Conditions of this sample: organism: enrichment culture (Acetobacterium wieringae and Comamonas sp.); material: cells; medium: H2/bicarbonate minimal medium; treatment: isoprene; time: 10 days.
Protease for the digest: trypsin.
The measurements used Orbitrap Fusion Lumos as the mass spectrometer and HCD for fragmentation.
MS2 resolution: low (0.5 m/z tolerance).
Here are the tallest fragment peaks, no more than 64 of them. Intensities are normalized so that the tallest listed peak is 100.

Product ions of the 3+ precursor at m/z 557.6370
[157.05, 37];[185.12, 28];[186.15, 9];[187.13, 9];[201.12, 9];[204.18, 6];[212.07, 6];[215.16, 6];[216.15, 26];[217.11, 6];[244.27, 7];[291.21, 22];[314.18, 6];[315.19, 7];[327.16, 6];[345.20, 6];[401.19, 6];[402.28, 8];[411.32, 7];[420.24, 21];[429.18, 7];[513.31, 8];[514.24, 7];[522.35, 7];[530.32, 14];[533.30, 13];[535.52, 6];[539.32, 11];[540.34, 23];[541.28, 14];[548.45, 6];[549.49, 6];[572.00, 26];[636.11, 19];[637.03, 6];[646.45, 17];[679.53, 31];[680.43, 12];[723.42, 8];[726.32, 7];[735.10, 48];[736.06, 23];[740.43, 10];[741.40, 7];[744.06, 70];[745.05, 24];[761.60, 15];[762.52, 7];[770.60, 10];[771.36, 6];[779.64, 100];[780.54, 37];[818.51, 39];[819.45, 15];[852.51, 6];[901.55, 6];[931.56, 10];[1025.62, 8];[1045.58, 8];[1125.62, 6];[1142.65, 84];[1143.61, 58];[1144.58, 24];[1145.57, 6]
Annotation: 204.18 -> y2 +GK, 291.21 -> y3 +S, 420.24 -> y4 +E, 533.30 -> y5 +I, 646.45 -> y6 +L, 761.60 -> y7 +D, 818.51 -> y8 +G, 931.56 -> y9 +I, 1045.58 -> y10 +N, 1142.65 -> y11 +P, 572.00 -> y11++, 636.11 -> y12++ +K, 679.53 -> y13++ +S, 744.06 -> y14++ +E, 779.64 -> y15++ +A, 185.12 -> b2 +LA, 314.18 -> b3 +E, 401.19 -> b4 +S, 201.12 -> b4++, 740.43 -> b7 +KPN, 1025.62 -> b10 +IGD, 513.31 -> b10++, 187.13 -> y2-NH3, 402.28 -> y4-H2O, 1125.62 -> y11-NH3, 770.60 -> y15-H2O++, 723.42 -> b7-NH3, 157.05 -> a2, 762.52 -> y7 13C, 819.45 -> y8 13C, 1143.61 -> y11 13C
What it could be:
  LAESKPNIGDLIESGK, high, 99%
Modifications: none
Formula: C72H123N19O26
Calculated mass: 1669.8887 Da
Mass error: +0.3 ppm
Explained intensity: 64%
Backbone bonds with an ion: 14 of 15
Residues the ladder does not order: G15-K16